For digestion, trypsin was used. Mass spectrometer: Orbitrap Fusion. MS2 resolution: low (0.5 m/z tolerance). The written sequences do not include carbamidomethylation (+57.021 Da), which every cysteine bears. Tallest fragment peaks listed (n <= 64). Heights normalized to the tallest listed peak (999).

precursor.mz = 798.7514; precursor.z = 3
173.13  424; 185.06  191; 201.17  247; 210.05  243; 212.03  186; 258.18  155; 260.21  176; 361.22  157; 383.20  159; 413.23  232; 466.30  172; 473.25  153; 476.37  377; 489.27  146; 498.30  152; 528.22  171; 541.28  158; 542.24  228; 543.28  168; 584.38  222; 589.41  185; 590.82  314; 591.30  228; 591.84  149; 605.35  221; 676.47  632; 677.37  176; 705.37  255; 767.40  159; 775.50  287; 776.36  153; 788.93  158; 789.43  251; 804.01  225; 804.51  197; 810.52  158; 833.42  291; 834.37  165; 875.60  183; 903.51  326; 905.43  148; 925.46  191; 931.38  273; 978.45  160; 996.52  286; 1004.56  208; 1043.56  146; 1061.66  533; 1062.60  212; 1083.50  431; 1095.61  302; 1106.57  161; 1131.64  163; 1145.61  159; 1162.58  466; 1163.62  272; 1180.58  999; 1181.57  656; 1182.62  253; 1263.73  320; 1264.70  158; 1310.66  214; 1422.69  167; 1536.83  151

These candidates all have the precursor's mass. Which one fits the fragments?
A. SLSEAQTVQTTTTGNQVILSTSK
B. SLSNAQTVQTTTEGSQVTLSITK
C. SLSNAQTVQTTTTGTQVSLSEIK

C: SLSNAQTVQTTTTGTQVSLSEIK.

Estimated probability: 99%
Annotation: 173.13 [a2], 201.17 [b2], 260.21 [y2], 473.25 [b5], 476.37 [y4], 584.38 [b6-NH3], 589.41 [y5], 676.47 [y6], 677.37 [y6 iso1], 775.50 [y7], 776.36 [y7 iso1], 810.52 [b16++], 903.51 [y8], 1004.56 [y9], 1043.56 [y10-H2O], 1061.66 [y10], 1062.60 [y10 iso1], 1131.64 [b11], 1162.58 [y11], 1163.62 [y11 iso1], 1263.73 [y12], 1264.70 [y12 iso1]